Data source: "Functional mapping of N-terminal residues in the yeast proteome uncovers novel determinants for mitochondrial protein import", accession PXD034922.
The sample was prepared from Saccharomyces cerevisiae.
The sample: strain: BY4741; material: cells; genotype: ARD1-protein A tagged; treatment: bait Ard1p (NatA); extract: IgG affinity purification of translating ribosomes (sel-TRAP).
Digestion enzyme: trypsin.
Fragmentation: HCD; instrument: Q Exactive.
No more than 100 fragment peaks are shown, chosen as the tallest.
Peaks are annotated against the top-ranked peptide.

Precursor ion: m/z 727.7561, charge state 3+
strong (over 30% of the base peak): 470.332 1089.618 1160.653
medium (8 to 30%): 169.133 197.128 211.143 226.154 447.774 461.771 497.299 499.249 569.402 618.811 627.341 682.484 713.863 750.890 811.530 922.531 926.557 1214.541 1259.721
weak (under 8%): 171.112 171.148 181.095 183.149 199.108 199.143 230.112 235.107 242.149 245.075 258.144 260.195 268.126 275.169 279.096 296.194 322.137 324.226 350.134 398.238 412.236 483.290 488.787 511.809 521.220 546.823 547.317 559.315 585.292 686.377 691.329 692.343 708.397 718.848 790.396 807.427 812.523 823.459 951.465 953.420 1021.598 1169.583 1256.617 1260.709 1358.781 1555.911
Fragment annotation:
260.195 → y(2) +IK
470.332 → y(4) +PL
569.402 → y(5) +V
682.484 → y(6) +L
811.530 → y(7) +E
926.557 → y(8) +D
1089.618 → y(9) +Y
1160.653 → y(10) +A
1259.721 → y(11) +V
1358.781 → y(12) +V
226.154 → b(2) +KP
499.249 → b(5) +TDG
627.341 → b(6) +K
823.459 → b(8) +PV
412.236 → b(8) 2+
922.531 → b(9) +V
461.771 → b(9) 2+
1021.598 → b(10) +V
546.823 → b(11) 2+ +A
169.133 → PV-CO internal
171.112 → VA internal
171.148 → VV-CO internal
181.095 → PT-H2O internal
183.149 → PL-CO internal
197.128 → PV internal
199.108 → PT internal
199.143 → VV internal
211.143 → PL internal
235.107 → AY internal
245.075 → DE internal
279.096 → YD internal
296.194 → PVV internal
324.226 → PLI internal
350.134 → AYD internal
521.220 → YDEL internal
Proposed sequence: KPTDGKPVVVAYDELVPLIK
Confidence: 99%
Modified residues: none
Matched intensity: 71%
Protein: Clustered mitochondria protein 1 (CLU1, Q03690)
Organism: Saccharomyces cerevisiae
Precursor neutral mass: 2180.246 Da